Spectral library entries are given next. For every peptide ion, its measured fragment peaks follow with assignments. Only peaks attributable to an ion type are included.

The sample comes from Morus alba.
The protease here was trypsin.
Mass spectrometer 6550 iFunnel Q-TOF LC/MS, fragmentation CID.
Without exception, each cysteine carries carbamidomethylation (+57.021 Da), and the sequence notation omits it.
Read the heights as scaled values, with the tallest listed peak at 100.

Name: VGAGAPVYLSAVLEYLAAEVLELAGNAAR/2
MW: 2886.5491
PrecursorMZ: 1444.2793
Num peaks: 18
226.117 27 internal-GAP
285.155 33 b4
356.187 34 b5
552.313 90 b7
559.287 42 y6
672.367 45 y7
715.372 26 b8
801.417 57 y8
914.512 100 y9
915.490 28 b10
986.527 31 b11
1013.580 31 y10
1085.591 51 b12
1142.598 53 y11
1213.647 28 y12
1214.646 40 y12 isotope
1284.705 38 y13
1689.884 34 y16
How sure: 99%